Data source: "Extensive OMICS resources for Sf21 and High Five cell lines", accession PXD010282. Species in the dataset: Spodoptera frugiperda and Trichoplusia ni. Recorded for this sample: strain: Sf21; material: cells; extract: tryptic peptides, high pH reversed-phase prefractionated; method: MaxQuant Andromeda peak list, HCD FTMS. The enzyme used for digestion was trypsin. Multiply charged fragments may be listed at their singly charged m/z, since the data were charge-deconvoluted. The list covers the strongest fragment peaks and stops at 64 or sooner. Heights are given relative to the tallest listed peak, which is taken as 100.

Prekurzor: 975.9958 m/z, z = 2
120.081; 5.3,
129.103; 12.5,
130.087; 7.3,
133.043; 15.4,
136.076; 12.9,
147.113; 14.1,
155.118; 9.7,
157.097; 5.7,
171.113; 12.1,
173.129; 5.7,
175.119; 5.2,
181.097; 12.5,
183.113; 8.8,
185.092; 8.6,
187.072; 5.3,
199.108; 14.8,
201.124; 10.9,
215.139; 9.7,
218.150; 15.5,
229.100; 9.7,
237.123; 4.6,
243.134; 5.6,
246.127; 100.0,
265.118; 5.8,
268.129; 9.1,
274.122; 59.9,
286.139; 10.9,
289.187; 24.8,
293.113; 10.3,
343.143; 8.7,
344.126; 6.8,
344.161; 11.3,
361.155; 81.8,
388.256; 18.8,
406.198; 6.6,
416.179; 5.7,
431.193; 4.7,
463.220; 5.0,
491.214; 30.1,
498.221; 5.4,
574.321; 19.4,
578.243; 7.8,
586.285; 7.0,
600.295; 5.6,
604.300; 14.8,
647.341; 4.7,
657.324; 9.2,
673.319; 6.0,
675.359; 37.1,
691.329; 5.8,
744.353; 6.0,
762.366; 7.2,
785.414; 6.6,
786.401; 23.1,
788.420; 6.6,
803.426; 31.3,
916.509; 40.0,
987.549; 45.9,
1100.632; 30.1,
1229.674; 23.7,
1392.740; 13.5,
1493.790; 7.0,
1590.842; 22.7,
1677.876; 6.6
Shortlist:
1) C[+57.0215]LSPTYELAIQTGEVAAK (prob. 0.99)
Mods: carbamidomethylation on C1; Molecular formula: C85H139N21O29S; Intensity explained: 82%; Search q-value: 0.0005; Measured neutral mass: 1949.977 Da; Residues whose order the peaks leave open: C1-L2, Q11-T12, G13-E14
Peak annotations:
120.081; 5.3 <unknown>,
129.103; 12.5 <y_1-H2O>,
130.087; 7.3 <y_1-NH3>,
133.043; 15.4 <a_1>,
136.076; 12.9 <imm Y>,
147.113; 14.1 <y_1>,
155.118; 9.7 <unknown>,
157.097; 5.7 <int(SP-CO)>,
171.113; 12.1 <int(VA)>,
173.129; 5.7 <unknown>,
175.119; 5.2 <unknown>,
181.097; 12.5 <int(PT-H2O)>,
183.113; 8.8 <unknown>,
185.092; 8.6 <int(SP)>,
187.072; 5.3 <int(GE)>,
199.108; 14.8 <int(PT)>,
201.124; 10.9 <y_2-NH3>,
215.139; 9.7 <int(EL-CO)>,
218.150; 15.5 <y_2>,
229.100; 9.7 <unknown>,
237.123; 4.6 <int(TY-CO)>,
243.134; 5.6 <int(EL)>,
246.127; 100.0 <a_2>,
265.118; 5.8 <int(TY)>,
268.129; 9.1 <int(SPT-H2O)>,
274.122; 59.9 <b_2>,
286.139; 10.9 <int(SPT)>,
289.187; 24.8 <y_3>,
293.113; 10.3 <int(YE)>,
343.143; 8.7 <b_3-H2O>,
344.126; 6.8 <unknown>,
344.161; 11.3 <unknown>,
361.155; 81.8 <b_3>,
388.256; 18.8 <y_4>,
406.198; 6.6 <int(YEL)>,
416.179; 5.7 <int(QTGE)>,
431.193; 4.7 <unknown>,
463.220; 5.0 <unknown>,
491.214; 30.1 <int(PTYE)>,
498.221; 5.4 <unknown>,
574.321; 19.4 <y_6>,
578.243; 7.8 <unknown>,
586.285; 7.0 <unknown>,
600.295; 5.6 <unknown>,
604.300; 14.8 <int(PTYEL)>,
647.341; 4.7 <unknown>,
657.324; 9.2 <unknown>,
673.319; 6.0 <unknown>,
675.359; 37.1 <unknown>,
691.329; 5.8 <unknown>,
744.353; 6.0 <unknown>,
762.366; 7.2 <unknown>,
785.414; 6.6 <y_8-H2O>,
786.401; 23.1 <y_8-NH3>,
788.420; 6.6 <unknown>,
803.426; 31.3 <y_8>,
916.509; 40.0 <y_9>,
987.549; 45.9 <y_10>,
1100.632; 30.1 <y_11>,
1229.674; 23.7 <y_12>,
1392.740; 13.5 <y_13>,
1493.790; 7.0 <y_14>,
1590.842; 22.7 <y_15>,
1677.876; 6.6 <y_16>